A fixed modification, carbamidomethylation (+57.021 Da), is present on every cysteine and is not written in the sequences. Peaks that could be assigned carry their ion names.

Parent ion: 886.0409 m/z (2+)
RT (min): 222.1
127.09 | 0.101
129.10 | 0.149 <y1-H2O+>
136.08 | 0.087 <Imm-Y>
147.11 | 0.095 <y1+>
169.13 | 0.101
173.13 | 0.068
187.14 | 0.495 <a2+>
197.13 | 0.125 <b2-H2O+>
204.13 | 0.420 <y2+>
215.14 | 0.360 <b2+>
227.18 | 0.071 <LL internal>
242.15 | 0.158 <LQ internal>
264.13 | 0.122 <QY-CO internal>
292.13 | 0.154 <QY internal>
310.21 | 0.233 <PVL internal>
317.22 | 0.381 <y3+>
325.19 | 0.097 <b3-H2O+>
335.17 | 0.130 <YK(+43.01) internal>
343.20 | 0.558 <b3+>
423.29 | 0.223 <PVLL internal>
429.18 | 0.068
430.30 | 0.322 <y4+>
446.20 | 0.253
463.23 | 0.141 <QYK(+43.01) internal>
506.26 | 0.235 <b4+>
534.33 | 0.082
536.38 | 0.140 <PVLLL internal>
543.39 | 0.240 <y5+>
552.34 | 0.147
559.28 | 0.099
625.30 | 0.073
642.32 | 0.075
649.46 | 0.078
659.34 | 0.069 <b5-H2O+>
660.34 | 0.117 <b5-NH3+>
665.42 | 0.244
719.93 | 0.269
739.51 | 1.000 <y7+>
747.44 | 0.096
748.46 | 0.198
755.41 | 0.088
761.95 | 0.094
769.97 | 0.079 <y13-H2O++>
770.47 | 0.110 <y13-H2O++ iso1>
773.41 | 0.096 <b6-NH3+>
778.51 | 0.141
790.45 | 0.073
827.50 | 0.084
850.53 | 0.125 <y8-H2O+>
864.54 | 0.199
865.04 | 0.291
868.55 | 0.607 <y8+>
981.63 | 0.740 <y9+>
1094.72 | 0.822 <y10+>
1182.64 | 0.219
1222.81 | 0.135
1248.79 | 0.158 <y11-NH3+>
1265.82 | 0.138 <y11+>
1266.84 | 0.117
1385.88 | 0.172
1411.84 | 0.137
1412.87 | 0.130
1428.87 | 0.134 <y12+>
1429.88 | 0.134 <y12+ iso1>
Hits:
1. TLQYK(+43.01)LLEPVLLLGK (very strong, 99%)
Mods: carbamylation on K5
Molecular formula: C84H143N19O22
Theoretical neutral mass: 1770.0655 Da
Precursor mass error: +1.0 ppm
Cleavages seen: 12 of 14
Taxon: Homo sapiens
Stretches of unproven order: T1-L2, P9-V10

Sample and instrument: organism=Homo sapiens. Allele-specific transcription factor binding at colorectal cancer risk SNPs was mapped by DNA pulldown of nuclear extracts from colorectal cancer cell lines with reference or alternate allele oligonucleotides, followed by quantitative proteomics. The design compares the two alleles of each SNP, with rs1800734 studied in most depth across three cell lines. Sample details: strain: LoVo. The sample was digested using trypsin. Fragmentation was carried out by HCD.